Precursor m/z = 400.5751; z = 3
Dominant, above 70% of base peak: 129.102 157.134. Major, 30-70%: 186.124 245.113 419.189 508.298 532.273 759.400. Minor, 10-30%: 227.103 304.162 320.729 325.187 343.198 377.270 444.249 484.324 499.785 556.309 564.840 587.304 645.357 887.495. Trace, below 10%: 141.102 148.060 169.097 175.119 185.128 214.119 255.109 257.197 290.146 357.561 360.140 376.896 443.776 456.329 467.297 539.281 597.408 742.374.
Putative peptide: AIKKNLIDRE (almost certain, 99%)
Modifications: none
Elemental formula: C52H94N16O16
Calculated monoisotopic mass: 1198.7034 Da
Error: +0.1 ppm
Share of listed intensity explained: 58%
Backbone bonds with an ion: 9 of 9
Source protein: Desmoplakin (DSP, P15924)
Protein positions: 2110-2119
Organism: Homo sapiens
Precursor neutral mass: 1198.703 Da
Interpreted peaks: 148.06 -> y1, 304.16 -> y2, 419.19 -> y3, 532.27 -> y4, 645.36 -> y5, 759.40 -> y6, 887.50 -> y7, 444.25 -> y7++, 508.30 -> y8++, 564.84 -> y9++, 376.90 -> y9+++, 185.13 -> b2, 742.37 -> y6-NH3, 499.79 -> y8-NH3++, 157.13 -> a2, 257.20 -> internal KK, 484.32 -> internal IKKN

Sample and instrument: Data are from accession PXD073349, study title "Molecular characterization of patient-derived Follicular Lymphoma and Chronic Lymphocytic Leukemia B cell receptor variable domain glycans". Sample species: Homo sapiens. Conditions of this sample: material: B cell receptor immunoglobulin (gel band); isotype: IgM. The sample was digested using Glu-C. For these measurements the instrument was Orbitrap Exploris 480.